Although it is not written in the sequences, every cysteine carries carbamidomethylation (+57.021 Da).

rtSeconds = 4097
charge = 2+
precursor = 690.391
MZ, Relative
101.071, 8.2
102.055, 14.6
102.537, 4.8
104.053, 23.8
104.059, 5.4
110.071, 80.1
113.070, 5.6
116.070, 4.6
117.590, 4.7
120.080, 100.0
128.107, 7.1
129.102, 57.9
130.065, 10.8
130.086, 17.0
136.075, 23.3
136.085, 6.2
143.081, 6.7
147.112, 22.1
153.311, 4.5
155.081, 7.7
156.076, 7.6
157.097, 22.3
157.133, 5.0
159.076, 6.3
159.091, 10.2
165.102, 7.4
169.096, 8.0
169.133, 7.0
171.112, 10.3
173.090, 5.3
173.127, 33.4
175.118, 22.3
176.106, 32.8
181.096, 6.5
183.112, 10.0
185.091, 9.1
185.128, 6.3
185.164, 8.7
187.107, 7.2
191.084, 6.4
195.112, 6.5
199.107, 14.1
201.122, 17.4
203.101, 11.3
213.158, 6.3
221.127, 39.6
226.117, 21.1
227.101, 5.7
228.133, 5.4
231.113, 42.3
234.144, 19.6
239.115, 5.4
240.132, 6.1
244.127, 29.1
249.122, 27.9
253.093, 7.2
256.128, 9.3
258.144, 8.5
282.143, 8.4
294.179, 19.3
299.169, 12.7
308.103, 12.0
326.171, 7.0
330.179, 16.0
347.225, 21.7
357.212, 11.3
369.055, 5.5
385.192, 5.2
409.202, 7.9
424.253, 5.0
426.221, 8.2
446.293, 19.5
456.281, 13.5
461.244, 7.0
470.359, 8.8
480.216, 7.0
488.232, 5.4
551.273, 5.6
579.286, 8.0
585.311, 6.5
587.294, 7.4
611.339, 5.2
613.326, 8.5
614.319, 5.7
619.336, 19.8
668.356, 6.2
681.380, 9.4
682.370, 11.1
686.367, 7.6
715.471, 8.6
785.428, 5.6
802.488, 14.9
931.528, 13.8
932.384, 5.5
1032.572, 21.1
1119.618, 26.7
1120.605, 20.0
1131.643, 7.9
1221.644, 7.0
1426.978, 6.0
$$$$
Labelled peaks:
- 147.112: y1 +K
- 234.144: y2 +S
- 347.225: y3 +I
- 446.293: y4 +V
- 715.471: y7 +GLV
- 802.488: y8 +S
- 931.528: y9 +E
- 1032.572: y10 +T
- 1131.643: y11 +V
- 249.122: b2 +FT
- 129.102: y1-18
- 130.086: y1-17
- 231.113: b2-18
- 330.179: b3-18
- 221.127: a2
- 681.380: prec-18^2
- 240.132: int SGL-18
- 258.144: int SGL
- 357.212: int SGLV
- 102.055: immonium E
- 120.080: immonium F
Best hit: FTVTESGLVVISK [confident]
Formula: C63H106N14O20
Theoretical neutral mass: 1378.7708 Da
Intensity explained: 36%
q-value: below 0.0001
Source protein: Glucose-1-phosphate adenylyltransferase (glgC1, A0A0K2GD78)
Protein positions: 388-400
Observed mass: 1378.767 Da
Order not shown by the fragments: F1-T2, G7-V9

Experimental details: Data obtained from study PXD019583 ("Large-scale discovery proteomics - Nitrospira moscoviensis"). Sample: Nitrospira moscoviensis. Recorded for this sample: run type: fraction series; strain: M-1; genome: NZ_CP011801.1; material: cells; medium: NOB mineral salts medium with nitrite; setting: membrane bioreactor, steady state; extract: soluble protein fraction, high pH reversed-phase fractionated; fraction: high pH fraction 6. Protease: trypsin. Tandem mass spectra were obtained on Q Exactive.